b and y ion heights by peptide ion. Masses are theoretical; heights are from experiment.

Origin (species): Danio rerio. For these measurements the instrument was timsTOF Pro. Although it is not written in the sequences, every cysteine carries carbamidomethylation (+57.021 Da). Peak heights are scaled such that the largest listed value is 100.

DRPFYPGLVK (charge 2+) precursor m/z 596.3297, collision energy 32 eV
-----
246.181/30 "y2"
272.135/65 "b2"
359.265/10 "y3"
416.287/33 "y4"
513.340/26 "y5"
516.257/29 "b4"
676.403/41 "y6"
679.320/63 "b5"
776.373/53 "b6"
823.471/33 "y7"
833.394/100 "b7"
920.524/11 "y8"
946.478/65 "b8"
1045.547/33 "b9"
-----

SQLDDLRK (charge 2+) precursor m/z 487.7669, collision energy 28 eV
-----
216.098/12 "b2"
303.214/5 "y2"
329.182/8 "b3"
416.298/41 "y3"
444.209/6 "b4"
531.325/40 "y4"
559.236/5 "b5"
646.352/94 "y5"
759.436/100 "y6"
828.421/5 "b7"
887.495/3 "y7"
-----

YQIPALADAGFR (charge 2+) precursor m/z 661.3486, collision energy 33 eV
-----
292.129/100 "b2"
379.209/32 "y3"
405.213/28 "b3"
450.246/61 "y4"
565.273/22 "y5"
573.303/7 "b5"
636.310/15 "y6"
749.394/39 "y7"
820.431/7 "y8"
917.484/82 "y9"
1030.568/28 "y10"
-----

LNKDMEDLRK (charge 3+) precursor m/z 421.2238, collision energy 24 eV
-----
266.166/43 "y4(2+)"
303.214/26 "y2"
330.687/9 "y5(2+)"
366.173/49 "b6(2+)"
396.208/29 "y6(2+)"
416.298/92 "y3"
453.721/30 "y7(2+)"
471.256/36 "b4"
517.769/48 "y8(2+)"
531.325/60 "y4"
558.279/37 "b9(2+)"
574.790/100 "y9(2+)"
602.297/19 "b5"
660.367/50 "y5"
791.408/58 "y6"
846.366/7 "b7"
906.435/31 "y7"
-----

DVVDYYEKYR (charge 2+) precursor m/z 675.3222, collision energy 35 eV
-----
215.103/4 "b2"
314.171/17 "b3"
338.182/33 "y2"
429.198/35 "b4"
466.277/55 "y3"
592.261/4 "b5"
595.320/67 "y4"
755.325/13 "b6"
758.383/71 "y5"
921.446/59 "y6"
1036.473/100 "y7"
1135.542/18 "y8"
-----

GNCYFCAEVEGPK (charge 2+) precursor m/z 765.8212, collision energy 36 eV
-----
244.166/18 "y2"
301.187/18 "y3"
332.102/40 "b3"
430.230/34 "y4"
495.166/4 "b4"
529.298/33 "y5"
642.234/15 "b5"
658.341/40 "y6"
729.378/70 "y7"
802.265/17 "b6"
873.302/13 "b7"
889.408/100 "y8"
1002.344/11 "b8"
1036.477/34 "y9"
1199.540/14 "y10"
1230.455/14 "b10"
1359.571/4 "y11"
-----

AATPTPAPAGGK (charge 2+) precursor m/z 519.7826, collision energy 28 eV
-----
204.134/16 "y2"
244.129/39 "b3"
261.156/35 "y3"
332.193/42 "y4"
429.246/100 "y5"
442.230/22 "b5"
500.283/39 "y6"
597.336/57 "y7"
698.383/36 "y8"
795.436/26 "y9"
835.431/5 "b10"
892.452/5 "b11"
896.484/29 "y10"
-----

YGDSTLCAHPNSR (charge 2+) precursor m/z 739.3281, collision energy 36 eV
-----
221.092/13 "b2"
262.151/3 "y2"
336.119/11 "b3"
376.194/12 "y3"
423.151/13 "b4"
473.247/100 "y4"
524.199/11 "b5"
610.306/45 "y5"
637.283/11 "b6"
681.343/35 "y6"
797.313/13 "b7"
841.373/31 "y7"
868.351/6 "b8"
954.457/19 "y8"
1005.409/10 "b9"
1055.505/6 "y9"
1102.462/2 "b10"
1142.537/2 "y10"
1216.505/6 "b11"
1314.586/5 "y12"
-----